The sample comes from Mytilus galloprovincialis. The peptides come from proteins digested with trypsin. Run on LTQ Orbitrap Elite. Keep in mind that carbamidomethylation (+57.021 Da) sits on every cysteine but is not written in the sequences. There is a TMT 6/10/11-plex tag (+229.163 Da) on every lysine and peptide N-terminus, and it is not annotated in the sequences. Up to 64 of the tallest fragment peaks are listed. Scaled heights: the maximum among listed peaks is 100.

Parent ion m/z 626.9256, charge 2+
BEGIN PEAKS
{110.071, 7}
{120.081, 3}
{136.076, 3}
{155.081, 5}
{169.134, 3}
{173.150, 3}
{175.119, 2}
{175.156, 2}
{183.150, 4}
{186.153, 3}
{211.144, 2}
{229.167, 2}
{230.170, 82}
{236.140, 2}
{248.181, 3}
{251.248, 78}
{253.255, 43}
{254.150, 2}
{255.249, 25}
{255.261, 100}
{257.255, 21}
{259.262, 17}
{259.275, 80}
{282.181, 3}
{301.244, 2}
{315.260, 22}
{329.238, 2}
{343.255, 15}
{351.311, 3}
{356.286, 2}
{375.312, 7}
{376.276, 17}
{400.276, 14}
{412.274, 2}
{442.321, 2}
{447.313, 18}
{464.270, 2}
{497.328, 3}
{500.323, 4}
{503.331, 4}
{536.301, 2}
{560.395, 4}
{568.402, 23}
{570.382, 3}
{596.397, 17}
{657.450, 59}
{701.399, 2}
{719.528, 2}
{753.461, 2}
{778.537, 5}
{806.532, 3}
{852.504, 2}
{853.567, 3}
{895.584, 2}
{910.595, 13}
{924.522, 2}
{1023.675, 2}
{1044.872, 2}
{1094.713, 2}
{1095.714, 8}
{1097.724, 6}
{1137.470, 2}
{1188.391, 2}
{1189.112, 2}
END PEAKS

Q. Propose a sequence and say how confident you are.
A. IGPVPIAK
Probability: 99%

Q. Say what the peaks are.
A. 230.170: cleaved tag | 254.150: internal-GPV | 282.181: internal-PIA | 315.260: a1 | 343.255: b1 | 376.276: y1 | 400.276: b2 | 447.313: y2 | 497.328: b3 | 560.395: y3 | 568.402: a4 | 596.397: b4 | 657.450: y4 | 778.537: a6 | 806.532: b6 | 853.567: y6 | 910.595: y7

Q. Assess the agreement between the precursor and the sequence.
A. Error +3.7 ppm vs. calculated m/z 626.9233.

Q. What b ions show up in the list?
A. b1, b2, b3, b4 and b6.

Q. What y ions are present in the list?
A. y1, y2, y3, y4, y6 and y7.